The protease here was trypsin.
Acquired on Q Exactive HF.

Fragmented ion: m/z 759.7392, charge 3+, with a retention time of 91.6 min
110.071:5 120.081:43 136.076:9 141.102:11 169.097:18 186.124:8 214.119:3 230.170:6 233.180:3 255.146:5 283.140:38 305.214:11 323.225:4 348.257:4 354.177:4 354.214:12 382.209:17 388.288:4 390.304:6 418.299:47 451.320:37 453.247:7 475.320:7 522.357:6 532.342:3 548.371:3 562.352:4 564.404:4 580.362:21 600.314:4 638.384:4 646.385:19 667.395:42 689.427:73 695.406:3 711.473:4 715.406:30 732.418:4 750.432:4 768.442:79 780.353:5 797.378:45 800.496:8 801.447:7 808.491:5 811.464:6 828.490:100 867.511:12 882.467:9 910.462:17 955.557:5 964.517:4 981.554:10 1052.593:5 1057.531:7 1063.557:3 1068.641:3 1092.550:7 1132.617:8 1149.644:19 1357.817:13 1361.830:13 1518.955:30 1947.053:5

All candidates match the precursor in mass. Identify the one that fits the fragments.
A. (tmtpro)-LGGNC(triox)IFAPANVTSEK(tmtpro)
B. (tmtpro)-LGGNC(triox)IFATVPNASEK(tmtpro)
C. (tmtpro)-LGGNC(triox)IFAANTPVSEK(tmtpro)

(tmtpro)-LGGNC(triox)IFAPANVTSEK(tmtpro), choice A. The counts of b and y ions that match are 15 for A, 11 for B and 11 for C.

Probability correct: 90%
Fragment ions:
- 451.320: y1
- 580.362: y2
- 667.395: y3
- 768.442: y4
- 867.511: y5
- 981.554: y6
- 1052.593: y7
- 1149.644: y8
- 418.299: b1
- 475.320: b2
- 532.342: b3
- 646.385: b4
- 797.378: b5
- 910.462: b6
- 1057.531: b7
- 562.352: y2-H2O
- 750.432: y4-H2O
- 1132.617: y8-NH3
- 780.353: b5-NH3
- 390.304: a1
- 882.467: a6
- 141.102: internal AP-CO
- 169.097: internal AP
- 186.124: internal NV-CO
- 214.119: internal NV
- 283.140: internal PAN
- 354.177: internal APAN
- 382.209: internal PANV
- 120.081: immonium F
- 305.214: tag ion